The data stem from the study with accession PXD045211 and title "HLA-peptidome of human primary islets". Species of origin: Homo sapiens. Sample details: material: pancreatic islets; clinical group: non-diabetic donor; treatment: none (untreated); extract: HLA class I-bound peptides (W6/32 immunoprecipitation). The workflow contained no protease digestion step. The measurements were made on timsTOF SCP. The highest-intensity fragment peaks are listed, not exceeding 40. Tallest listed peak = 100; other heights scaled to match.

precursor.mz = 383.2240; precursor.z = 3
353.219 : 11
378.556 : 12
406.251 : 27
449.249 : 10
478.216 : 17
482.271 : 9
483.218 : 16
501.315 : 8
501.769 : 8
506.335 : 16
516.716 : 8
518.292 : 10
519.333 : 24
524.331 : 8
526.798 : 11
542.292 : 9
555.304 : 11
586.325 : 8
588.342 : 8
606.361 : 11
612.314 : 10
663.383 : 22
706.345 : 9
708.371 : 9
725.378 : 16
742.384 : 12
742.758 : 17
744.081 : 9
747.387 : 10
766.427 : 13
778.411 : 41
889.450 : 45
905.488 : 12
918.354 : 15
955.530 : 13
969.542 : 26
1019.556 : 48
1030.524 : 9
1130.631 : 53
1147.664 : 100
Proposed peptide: KLQDGSIKMK
Estimated probability: 0.99
Modifications: none | Calculated monoisotopic mass: 1146.6431 Da | Matched intensity: 38% | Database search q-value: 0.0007 | Species: Homo sapiens | Measured neutral mass: 1146.650 Da | Residues whose order the peaks leave open: L2-Q3, K8-K10
Ion assignments:
353.219 : 11 [b3-NH3]
378.556 : 12 [none]
406.251 : 27 [y3]
449.249 : 10 [none]
478.216 : 17 [none]
482.271 : 9 [none]
483.218 : 16 [none]
501.315 : 8 [y4-H2O]
501.769 : 8 [y9-NH3^2+]
506.335 : 16 [none]
516.716 : 8 [none]
518.292 : 10 [none]
519.333 : 24 [y4]
524.331 : 8 [none]
526.798 : 11 [none]
542.292 : 9 [b5]
555.304 : 11 [none]
586.325 : 8 [none]
588.342 : 8 [y5-H2O]
606.361 : 11 [y5]
612.314 : 10 [none]
663.383 : 22 [y6]
706.345 : 9 [none]
708.371 : 9 [none]
725.378 : 16 [b7-NH3]
742.384 : 12 [none]
742.758 : 17 [none]
744.081 : 9 [none]
747.387 : 10 [none]
766.427 : 13 [none]
778.411 : 41 [y7]
889.450 : 45 [y8-NH3]
905.488 : 12 [none]
918.354 : 15 [none]
955.530 : 13 [none]
969.542 : 26 [none]
1019.556 : 48 [y9]
1030.524 : 9 [none]
1130.631 : 53 [none]
1147.664 : 100 [none]